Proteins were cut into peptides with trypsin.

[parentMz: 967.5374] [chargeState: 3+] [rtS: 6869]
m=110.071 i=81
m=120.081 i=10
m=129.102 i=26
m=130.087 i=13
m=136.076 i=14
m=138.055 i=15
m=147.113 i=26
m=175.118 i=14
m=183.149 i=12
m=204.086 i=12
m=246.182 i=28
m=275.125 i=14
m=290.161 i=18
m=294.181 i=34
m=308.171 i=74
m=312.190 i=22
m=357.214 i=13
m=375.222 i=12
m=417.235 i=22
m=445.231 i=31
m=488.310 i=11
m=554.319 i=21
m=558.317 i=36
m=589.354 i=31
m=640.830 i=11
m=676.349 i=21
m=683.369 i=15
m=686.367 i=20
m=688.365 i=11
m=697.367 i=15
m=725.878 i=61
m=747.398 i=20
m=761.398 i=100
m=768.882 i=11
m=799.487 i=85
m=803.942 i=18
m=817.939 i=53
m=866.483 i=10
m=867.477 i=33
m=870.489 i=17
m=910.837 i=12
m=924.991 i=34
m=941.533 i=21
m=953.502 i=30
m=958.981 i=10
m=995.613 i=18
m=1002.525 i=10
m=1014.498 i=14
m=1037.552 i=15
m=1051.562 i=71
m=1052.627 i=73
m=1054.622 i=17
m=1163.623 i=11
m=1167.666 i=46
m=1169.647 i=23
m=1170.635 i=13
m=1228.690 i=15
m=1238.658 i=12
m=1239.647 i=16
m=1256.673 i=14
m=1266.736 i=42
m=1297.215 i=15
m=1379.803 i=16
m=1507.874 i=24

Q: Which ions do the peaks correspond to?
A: imm H (110.071), y1-H2O (129.102), y1-NH3 (130.087), y1 (147.113), y2 (246.182), int HH (275.125), b3-H2O (290.161), int PVP (294.181), b3 (308.171), int PIT (312.190), y3-H2O (357.214), y3 (375.222), a4 (417.235), b4 (445.231), y4 (488.310), int PITIE (554.319), b5 (558.317), y5 (589.354), b6 (686.367), b13-H2O^2 (688.365), b13^2 (697.367), b14^2 (725.878), b15^2 (761.398), y7 (799.487), b16^2 (817.939), y17^2 (866.483), b17^2 (867.477), b8 (870.489), y26^3 (910.837), b18^2 (924.991), b9 (941.533), b19^2 (953.502), y9 (995.613), b21^2 (1051.562), y10 (1052.627), b10 (1054.622), y23-NH3^2 (1163.623), y11 (1167.666), b11 (1169.647), y24^2 (1228.690), b12-H2O (1238.658), b12-NH3 (1239.647), b12 (1256.673), y12 (1266.736), y25^2 (1297.215), y13 (1379.803), y15 (1507.874)

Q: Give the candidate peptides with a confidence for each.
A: AVHHLQLAALDSHGAIVDGPVPITIEVK
Probability correct: 99%